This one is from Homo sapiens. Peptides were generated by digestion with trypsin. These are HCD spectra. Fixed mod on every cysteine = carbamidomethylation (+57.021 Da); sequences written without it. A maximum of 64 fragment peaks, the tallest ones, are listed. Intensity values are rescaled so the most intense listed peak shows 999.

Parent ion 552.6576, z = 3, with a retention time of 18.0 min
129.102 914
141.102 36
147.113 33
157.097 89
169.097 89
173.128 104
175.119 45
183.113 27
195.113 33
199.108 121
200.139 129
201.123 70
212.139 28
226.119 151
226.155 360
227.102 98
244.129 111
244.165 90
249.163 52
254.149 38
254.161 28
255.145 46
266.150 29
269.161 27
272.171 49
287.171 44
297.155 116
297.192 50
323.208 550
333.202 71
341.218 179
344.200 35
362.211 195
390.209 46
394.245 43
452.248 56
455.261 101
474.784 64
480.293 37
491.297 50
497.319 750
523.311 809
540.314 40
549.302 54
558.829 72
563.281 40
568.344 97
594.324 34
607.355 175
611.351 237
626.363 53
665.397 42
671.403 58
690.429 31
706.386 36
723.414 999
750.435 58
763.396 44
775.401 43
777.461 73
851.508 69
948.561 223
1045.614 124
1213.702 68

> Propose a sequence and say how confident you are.
[+43.0058]-LSAKPAPPKPEPKPR
ID confidence: near certain
Alternatives: none

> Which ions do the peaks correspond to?
mz,ion
129.102,a1
141.102,int PA-28
157.097,b1
169.097,int PA
175.119,y1
195.113,int PP
199.108,int PE-28
200.139,int AK
226.119,b2-18
226.155,int KP
227.102,int PE
244.129,b2
249.163,y4^2+
254.161,y2-18
255.145,y2-17
266.150,int PAP
272.171,y2
287.171,a3
297.155,b3-18
297.192,int AKP
323.208,int PPK
362.211,y6^2+
394.245,int KPAP
452.248,int PKPE
474.784,y8^2+
480.293,y4-17
491.297,int PAPPK
497.319,y4
523.311,y9^2+
540.314,b5
549.302,int PPKPE
558.829,y10^2+
594.324,b6-17
607.355,y11^2+
611.351,b6
626.363,y5
671.403,y12^2+
706.386,y6-17
723.414,y6
750.435,y14^2+
851.508,y7
948.561,y8
1045.614,y9
1213.702,y11